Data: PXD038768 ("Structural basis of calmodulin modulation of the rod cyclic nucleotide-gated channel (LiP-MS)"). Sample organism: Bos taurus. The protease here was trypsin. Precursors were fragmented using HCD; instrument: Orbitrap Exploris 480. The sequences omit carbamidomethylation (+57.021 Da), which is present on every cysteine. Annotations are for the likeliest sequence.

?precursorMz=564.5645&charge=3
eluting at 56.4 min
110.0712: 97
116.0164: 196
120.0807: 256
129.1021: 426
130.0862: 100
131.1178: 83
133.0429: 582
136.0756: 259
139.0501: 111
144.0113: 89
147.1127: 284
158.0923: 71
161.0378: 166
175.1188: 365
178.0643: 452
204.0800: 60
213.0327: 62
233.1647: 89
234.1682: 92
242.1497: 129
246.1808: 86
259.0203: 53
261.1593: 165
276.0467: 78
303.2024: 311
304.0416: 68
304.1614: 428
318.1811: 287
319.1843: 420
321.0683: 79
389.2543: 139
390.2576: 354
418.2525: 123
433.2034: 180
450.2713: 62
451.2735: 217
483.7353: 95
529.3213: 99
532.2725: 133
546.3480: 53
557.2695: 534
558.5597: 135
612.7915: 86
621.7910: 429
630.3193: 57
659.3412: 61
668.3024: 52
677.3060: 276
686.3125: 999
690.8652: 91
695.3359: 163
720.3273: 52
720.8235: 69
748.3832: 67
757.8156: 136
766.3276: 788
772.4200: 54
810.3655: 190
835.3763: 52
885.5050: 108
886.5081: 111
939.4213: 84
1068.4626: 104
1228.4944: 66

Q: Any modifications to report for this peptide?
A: No modifications to list.

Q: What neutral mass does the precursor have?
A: Neutral mass = 3 × (m/z − 1.00728) = 1690.672 Da.

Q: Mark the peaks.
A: 120.0807 is imm. F, 133.0429 is a1, 136.0756 is imm. Y, 158.0923 is y1-17, 175.1188 is y1, 304.1614 is y2, 321.0683 is b2, 433.2034 is y3, 483.7353 is y7^2, 532.2725 is y4, 557.2695 is y8^2, 558.5597 is prec-18^3, 612.7915 is y9-18^2, 621.7910 is y9^2, 677.3060 is y10-18^2, 686.3125 is y10^2, 695.3359 is y5, 757.8156 is y11-17^2, 766.3276 is y11^2, 810.3655 is y6

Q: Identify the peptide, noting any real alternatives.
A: CCEEFRDYVEER
Reliability: 99%
Alternatives: none found

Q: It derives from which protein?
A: Guanine nucleotide-binding protein G(T) subunit gamma-T1 (GNGT1, P02698), residues 36 to 47.

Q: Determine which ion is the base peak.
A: That's y10^2 at m/z 686.3125, in other words the last 10 residues (EEFRDYVEER), charge 2+.

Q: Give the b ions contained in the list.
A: b2.

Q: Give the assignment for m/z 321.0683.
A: Identity of m/z 321.0683: b2 - the first 2 residues (CC), charge 1+.